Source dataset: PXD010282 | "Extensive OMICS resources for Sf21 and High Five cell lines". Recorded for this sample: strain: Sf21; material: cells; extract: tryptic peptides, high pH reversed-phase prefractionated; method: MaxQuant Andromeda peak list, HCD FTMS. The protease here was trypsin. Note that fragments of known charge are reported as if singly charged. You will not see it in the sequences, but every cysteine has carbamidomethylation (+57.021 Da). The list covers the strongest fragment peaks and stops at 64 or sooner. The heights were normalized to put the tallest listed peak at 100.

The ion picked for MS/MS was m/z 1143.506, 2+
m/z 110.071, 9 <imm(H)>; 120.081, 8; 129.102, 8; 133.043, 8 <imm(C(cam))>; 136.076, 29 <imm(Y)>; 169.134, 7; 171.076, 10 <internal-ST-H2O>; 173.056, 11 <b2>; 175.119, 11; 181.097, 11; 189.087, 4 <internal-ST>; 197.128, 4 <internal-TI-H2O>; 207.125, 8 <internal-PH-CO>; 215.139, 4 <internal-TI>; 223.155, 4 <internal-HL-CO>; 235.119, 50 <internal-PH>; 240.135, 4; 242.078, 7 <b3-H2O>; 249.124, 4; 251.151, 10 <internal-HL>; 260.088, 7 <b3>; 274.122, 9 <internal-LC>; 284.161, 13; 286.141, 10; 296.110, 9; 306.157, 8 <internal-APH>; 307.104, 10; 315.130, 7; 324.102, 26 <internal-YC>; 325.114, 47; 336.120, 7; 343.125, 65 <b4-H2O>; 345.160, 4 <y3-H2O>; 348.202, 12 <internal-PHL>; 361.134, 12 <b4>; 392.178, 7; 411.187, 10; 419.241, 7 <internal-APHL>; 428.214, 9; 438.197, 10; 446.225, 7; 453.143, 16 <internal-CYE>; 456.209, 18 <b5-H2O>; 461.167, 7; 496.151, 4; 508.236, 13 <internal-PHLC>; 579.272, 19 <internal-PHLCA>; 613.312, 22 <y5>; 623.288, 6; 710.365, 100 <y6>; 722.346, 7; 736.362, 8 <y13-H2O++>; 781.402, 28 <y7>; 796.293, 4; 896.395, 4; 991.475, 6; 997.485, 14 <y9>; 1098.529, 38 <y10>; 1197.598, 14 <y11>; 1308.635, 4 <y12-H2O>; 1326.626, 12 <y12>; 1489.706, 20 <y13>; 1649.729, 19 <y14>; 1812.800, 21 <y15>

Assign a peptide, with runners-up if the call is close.
  GDSTIYCYEVTSEAPHLCAL (confidence 0.99)

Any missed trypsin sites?
Zero.